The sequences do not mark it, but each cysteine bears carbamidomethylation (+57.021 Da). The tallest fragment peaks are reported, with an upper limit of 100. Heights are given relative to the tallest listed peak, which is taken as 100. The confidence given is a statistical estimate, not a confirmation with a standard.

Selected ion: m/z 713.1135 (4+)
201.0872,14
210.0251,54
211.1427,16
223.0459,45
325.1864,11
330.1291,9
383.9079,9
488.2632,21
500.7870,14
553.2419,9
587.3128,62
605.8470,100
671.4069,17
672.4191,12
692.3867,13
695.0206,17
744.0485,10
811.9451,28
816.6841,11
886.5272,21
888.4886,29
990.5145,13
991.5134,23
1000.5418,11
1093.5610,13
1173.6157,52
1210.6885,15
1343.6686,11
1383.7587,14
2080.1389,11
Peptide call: AEEPSAAAASPSTGPAAPIPTSPSTSGGRVK, 0.60
Neutral mass: 2848.425 Da
Fragment matches: y9 888.4886; y10^2 488.2632; y12 1173.6157; y12^2 587.3128; y14 1383.7587; y14^2 692.3867; y17^2 811.9451; b2 201.0872; b3 330.1291

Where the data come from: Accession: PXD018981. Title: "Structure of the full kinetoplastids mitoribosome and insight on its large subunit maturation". Species listed for the study: Leishmania tarentolae and Trypanosoma cruzi cruzi. Protease for the digest: trypsin. The data come from Q Exactive.